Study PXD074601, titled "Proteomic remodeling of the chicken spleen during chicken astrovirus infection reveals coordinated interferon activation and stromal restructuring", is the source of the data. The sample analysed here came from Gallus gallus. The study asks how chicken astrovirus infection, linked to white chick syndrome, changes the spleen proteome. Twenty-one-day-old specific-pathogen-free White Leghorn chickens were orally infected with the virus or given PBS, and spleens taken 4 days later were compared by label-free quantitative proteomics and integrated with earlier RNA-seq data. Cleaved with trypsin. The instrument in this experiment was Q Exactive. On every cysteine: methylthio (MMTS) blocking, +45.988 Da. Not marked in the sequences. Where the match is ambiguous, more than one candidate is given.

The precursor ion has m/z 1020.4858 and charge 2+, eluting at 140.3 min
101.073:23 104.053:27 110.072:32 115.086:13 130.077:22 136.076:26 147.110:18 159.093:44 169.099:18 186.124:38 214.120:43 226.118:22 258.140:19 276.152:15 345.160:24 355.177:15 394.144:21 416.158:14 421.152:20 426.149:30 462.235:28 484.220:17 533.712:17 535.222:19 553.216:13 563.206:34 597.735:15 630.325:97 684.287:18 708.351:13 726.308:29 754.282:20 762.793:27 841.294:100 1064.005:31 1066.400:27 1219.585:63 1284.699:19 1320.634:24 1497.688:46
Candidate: NVMFDITPGEEVGDFEIK
Assignment confidence: 90%
Formula: C91H138N20O31S
Calculated monoisotopic mass: 2038.9558 Da
Mass error: +0.6 ppm
Explained intensity: 24%
Bond coverage: 6 of 17
Protein: IQ motif containing GTPase activating protein 2 (IQGAP2, A0A8V0Y7K9)
Location: 1590-1607
Protein's organism: Gallus gallus
Neutral mass: 2038.957 Da
Order taken from the database: N1-V2, F4-I6, P8-V12, G13-I17
Fragment matches: {"1219.585": "y11", "214.120": "b2", "186.124": "a2", "104.053": "immonium M", "1320.634": "y12", "345.160": "b3", "394.144": "int. MFD", "147.110": "y1", "708.351": "y6"}